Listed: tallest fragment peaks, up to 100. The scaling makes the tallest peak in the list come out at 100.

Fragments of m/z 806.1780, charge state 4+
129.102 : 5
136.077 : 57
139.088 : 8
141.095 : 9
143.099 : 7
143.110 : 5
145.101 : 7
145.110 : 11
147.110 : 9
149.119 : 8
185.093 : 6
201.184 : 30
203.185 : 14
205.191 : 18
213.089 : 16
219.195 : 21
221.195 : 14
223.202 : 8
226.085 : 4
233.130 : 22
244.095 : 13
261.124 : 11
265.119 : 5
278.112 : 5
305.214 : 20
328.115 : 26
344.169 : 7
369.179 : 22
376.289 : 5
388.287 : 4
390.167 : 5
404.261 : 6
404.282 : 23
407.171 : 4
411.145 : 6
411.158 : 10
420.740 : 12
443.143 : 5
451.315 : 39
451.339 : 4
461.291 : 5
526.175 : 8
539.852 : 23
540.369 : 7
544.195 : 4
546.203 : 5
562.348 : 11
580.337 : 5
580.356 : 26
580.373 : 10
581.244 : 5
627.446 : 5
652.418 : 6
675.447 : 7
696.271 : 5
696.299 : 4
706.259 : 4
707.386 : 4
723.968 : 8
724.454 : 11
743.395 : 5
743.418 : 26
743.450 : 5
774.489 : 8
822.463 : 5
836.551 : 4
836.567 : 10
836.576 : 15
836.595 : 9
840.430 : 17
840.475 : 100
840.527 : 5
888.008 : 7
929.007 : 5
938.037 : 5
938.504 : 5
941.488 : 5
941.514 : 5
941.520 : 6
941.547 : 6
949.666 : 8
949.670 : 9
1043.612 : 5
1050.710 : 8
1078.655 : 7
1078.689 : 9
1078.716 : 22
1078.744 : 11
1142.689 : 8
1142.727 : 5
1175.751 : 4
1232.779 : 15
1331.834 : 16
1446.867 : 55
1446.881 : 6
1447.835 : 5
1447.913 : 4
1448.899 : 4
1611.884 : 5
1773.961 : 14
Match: (+304.21)-VK(+304.21)IEPGVDPDDTYNETPYEK(+304.21)
Conf.: 99%
Next best: none
Modified residues: an iTRAQ 8-plex tag on the N-terminus, an iTRAQ 8-plex tag on K2 and an iTRAQ 8-plex tag on K20 | Elemental formula: C123[13C]21H225N32[15N]3O47 | Error: -2.4 ppm | Backbone bonds with an ion: 15 of 19 | Protein's organism: Felis catus
Interpreted peaks: 451.315 is y1, 580.356 is y2, 743.418 is y3, 840.475 is y4, 420.740 is y4 2+, 941.520 is y5, 404.282 is b1, 836.576 is b2, 949.666 is b3, 1078.716 is b4, 539.852 is b4 2+, 1175.751 is b5, 1232.779 is b6, 1331.834 is b7, 1446.881 is b8, 1773.961 is b11, 938.037 is b12 2+, 562.348 is y2-H2O, 822.463 is y4-H2O, 929.007 is b12-H2O 2+, 376.289 is a1, 1050.710 is a4, 328.115 is DPD internal, 706.259 is PDDTYN internal, 136.077 is Y immonium, 305.214 is tag ion

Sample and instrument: The sample derives from Felis catus. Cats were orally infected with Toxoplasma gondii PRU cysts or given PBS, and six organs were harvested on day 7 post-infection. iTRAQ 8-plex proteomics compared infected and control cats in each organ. Sample conditions: time: 7 days post-infection. Cleavage enzyme: trypsin. Source instrument: TripleTOF 5600.